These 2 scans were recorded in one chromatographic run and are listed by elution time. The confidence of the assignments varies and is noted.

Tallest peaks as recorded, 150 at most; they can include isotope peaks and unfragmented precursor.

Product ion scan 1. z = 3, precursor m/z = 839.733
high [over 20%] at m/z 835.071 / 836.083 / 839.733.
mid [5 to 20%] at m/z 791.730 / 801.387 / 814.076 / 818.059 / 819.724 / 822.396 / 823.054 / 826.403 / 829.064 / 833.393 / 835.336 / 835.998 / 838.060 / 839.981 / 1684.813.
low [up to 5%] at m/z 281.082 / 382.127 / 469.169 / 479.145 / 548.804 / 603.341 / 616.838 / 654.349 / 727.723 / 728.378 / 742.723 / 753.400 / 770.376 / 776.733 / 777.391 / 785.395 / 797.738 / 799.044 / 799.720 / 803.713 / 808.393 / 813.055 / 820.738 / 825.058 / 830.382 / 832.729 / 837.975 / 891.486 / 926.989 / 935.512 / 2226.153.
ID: none found
Precursor neutral mass: 2516.177 Da

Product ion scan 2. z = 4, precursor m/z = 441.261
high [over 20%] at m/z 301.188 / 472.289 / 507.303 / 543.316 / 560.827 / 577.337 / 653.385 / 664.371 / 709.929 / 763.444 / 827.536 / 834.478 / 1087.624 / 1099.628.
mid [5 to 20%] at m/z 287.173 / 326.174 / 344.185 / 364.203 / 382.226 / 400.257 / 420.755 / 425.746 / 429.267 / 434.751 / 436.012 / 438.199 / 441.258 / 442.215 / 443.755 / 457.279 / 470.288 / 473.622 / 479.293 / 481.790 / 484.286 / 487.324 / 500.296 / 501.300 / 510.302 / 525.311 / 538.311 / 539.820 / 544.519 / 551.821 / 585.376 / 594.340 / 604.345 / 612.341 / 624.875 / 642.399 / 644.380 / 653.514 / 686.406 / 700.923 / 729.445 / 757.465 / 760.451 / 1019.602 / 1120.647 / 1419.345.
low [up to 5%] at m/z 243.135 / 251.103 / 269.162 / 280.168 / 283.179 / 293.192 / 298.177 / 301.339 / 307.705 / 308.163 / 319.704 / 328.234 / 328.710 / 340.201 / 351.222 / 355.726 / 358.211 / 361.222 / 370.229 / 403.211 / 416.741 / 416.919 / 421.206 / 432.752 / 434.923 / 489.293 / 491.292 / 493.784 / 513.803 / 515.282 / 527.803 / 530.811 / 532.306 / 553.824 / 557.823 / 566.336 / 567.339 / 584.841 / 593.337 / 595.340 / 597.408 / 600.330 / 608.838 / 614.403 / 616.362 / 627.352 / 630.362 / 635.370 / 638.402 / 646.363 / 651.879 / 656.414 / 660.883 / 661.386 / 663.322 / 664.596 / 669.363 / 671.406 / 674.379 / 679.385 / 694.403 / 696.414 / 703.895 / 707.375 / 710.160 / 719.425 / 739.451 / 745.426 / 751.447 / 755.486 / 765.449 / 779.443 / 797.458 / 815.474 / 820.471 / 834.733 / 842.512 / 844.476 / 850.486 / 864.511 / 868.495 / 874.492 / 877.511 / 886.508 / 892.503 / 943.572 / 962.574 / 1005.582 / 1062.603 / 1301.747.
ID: LETLGKTGKAVSYLGPK (prob. 99%)
Modifications: none | Elemental formula: C80H136N20O24 | Calculated monoisotopic mass: 1761.0036 Da | Explained intensity: 47% | Precursor neutral mass: 1761.015 Da
Annotation: y3 301.188; y5 577.337; y6 664.371; y7 763.444; y7++ 382.226; y8 834.478; y9 962.574; y9++ 481.790; y10 1019.602; y10++ 510.302; y11 1120.647; y11++ 560.827; y12++ 624.875; y12+++ 416.919; y13++ 653.385; y14++ 709.929; y14+++ 473.622; y15++ 760.451; y15+++ 507.303; b2 243.135; b3 344.185; b10++ 500.296; y3-H2O 283.179; y6-H2O 646.363; y7-H2O 745.426; y11-H2O++ 551.821; y12-NH3++ 616.362; y13-H2O++ 644.380; y14-H2O++ 700.923; b3-H2O 326.174; b10-H2O++ 491.292; b12-NH3++ 584.841; p++++ 441.258; internal SY 251.103; internal GKT-H2O 269.162; internal GKT 287.173; internal TGKA 358.211; internal TLGK 400.257; internal AVSY 421.206

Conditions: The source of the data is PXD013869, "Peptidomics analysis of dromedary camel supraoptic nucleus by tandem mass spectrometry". Organism(s): Camelus dromedarius. Sample details: run type: fraction series; material: supraoptic nucleus; setting: summer; extract: aqueous 2,5-dihydroxybenzoic acid extract, C18 HPLC fraction. Prep note: protease digestion skipped. Measurements were performed with impact HD as the instrument.